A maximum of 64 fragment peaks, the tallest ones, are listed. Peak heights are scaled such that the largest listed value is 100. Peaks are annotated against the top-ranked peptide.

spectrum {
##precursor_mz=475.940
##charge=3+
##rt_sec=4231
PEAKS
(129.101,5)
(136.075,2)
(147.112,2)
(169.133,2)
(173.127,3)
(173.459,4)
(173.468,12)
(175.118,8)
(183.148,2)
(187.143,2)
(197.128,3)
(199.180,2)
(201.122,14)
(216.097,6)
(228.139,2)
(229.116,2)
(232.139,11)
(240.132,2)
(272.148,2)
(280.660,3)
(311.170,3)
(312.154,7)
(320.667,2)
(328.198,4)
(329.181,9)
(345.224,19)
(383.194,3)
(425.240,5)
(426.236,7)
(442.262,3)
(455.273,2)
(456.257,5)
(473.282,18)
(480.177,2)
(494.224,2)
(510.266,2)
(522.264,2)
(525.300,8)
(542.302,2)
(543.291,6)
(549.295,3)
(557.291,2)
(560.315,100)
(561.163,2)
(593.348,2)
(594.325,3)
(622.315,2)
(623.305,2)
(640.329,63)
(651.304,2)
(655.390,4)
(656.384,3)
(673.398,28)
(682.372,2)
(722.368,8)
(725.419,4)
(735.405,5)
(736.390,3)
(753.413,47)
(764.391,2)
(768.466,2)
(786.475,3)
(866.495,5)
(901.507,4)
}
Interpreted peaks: {"PV-CO internal": 169.133, "LS-CO internal": 173.127, "y1": 175.118, "PV internal": 197.128, "LS internal": 201.122, "SQ internal": 216.097, "DL internal": 229.116, "y2": 232.139, "b2-H2O": 240.132, "y5-NH3++": 272.148, "y5++": 280.660, "b3-H2O": 311.170, "b3-NH3": 312.154, "b6++": 320.667, "y3-NH3": 328.198, "b3": 329.181, "y3": 345.224, "APVD internal": 383.194, "b8-NH3++": 425.240, "b4": 426.236, "LLSQ internal": 442.262, "y4-H2O": 455.273, "y4-NH3": 456.257, "y4": 473.282, "b5": 525.300, "y5-H2O": 542.302, "y5-NH3": 543.291, "y5": 560.315, "b6-H2O": 622.315, "b6-NH3": 623.305, "b6": 640.329, "y6-H2O": 655.390, "y6": 673.398, "a7": 725.419, "b7-H2O": 735.405, "b7-NH3": 736.390, "b7": 753.413, "y7-H2O": 768.466, "y7": 786.475, "b8": 866.495, "y8": 901.507}
Call: KEAPVDLLSQIGR
Confidence: very high, 99%
Matched intensity: 86%
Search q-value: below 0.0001

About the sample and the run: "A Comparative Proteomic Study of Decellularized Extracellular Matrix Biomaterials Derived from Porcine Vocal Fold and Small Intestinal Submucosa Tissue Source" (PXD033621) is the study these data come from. Organism of origin: Sus scrofa. The sample: material: vocal fold; treatment: decellularized. Digest: trypsin. Run on Orbitrap Fusion.